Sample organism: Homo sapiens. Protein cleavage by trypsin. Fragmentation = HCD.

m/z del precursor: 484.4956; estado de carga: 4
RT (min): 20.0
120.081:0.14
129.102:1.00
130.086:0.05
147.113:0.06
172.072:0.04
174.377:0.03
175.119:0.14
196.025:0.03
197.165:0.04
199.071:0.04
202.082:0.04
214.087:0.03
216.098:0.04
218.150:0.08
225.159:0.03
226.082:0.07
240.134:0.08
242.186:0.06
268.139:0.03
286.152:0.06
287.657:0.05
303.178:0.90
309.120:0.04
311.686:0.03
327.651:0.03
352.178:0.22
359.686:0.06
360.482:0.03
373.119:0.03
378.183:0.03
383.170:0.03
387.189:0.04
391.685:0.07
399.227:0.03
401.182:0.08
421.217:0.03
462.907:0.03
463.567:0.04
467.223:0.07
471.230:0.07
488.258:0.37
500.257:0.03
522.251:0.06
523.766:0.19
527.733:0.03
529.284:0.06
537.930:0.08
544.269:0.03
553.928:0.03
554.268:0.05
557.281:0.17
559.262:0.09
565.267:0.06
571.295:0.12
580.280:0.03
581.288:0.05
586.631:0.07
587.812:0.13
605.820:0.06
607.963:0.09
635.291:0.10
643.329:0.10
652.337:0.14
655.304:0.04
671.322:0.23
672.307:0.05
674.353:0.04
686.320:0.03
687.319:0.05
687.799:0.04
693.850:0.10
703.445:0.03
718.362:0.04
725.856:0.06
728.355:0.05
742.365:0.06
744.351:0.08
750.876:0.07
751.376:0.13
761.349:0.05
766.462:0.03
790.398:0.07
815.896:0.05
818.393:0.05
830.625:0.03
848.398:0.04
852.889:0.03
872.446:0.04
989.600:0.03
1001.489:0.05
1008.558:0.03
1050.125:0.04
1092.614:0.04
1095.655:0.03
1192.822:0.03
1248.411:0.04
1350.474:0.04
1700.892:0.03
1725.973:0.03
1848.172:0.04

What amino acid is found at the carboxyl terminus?
R, that is, arginine.

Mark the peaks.
303.178 = y2 | 352.178 = y5²⁺ | 523.766 = y8²⁺ | 557.281 = y4-NH3 | 652.337 = y10²⁺ | 175.119 = y1 | 587.812 = y9²⁺ | 693.850 = y11-CH4SO²⁺ | 643.329 = y10-H2O²⁺ | 607.963 = y14³⁺ | 401.182 = y3-NH3 | 467.223 = y7²⁺ | 750.876 = b12-NH3²⁺ | 286.152 = y2-NH3 | 522.251 = y12³⁺ | 242.186 = b2 | 565.267 = y13³⁺ | 725.856 = y11²⁺ | 287.657 = y4²⁺ | 761.349 = b6 | 225.159 = b2-NH3 | 686.320 = y5-NH3

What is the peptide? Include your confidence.
LKENM[Oxidation]EKLTEERDQR, very high, 99%

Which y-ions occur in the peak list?
y1, y2, y4, y5, y7, y8, y9, y10, y11, y12, y13 and y14.

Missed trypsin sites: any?
The count is 3, after K2, K7 and R12.